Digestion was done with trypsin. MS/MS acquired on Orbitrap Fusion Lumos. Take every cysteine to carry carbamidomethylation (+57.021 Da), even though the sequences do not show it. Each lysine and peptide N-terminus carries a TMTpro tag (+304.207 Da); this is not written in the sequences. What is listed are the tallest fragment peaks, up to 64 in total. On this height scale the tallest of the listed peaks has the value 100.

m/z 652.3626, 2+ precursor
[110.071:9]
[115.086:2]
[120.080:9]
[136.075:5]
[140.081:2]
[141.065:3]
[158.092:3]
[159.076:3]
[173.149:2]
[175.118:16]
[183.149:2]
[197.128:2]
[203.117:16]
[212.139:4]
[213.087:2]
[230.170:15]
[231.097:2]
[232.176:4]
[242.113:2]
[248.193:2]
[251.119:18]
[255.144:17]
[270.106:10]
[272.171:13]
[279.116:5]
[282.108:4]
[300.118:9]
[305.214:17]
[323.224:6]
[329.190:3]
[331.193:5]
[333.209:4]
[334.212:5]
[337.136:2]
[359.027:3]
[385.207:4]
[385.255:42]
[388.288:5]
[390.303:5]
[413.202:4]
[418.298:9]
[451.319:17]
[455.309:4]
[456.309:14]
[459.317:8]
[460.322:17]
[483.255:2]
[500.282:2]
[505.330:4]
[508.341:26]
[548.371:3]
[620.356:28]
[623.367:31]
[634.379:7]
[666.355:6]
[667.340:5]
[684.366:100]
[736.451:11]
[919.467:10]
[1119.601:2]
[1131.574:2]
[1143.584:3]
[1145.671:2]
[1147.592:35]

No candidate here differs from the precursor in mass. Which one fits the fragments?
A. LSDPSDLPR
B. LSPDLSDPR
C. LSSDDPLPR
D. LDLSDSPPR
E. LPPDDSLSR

A, which is LSDPSDLPR. The b and y ions that match come to 9 for A, 4 for B, 6 for C, 3 for D and 2 for E.

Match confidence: near certain, 99%
Labelled peaks: 158.092 (y1-NH3) | 175.118 (y1) | 213.087 (internal-DP) | 255.144 (y2-NH3) | 272.171 (y2) | 282.108 (internal-SDP-H2O) | 300.118 (internal-SDP) | 305.214 (cleaved tag) | 385.255 (y3) | 390.303 (a1) | 413.202 (internal-PSDL) | 418.298 (b1) | 483.255 (y4-NH3) | 500.282 (y4) | 505.330 (b2) | 620.356 (b3) | 666.355 (y6-H2O) | 667.340 (y6-NH3) | 684.366 (y6) | 919.467 (b6)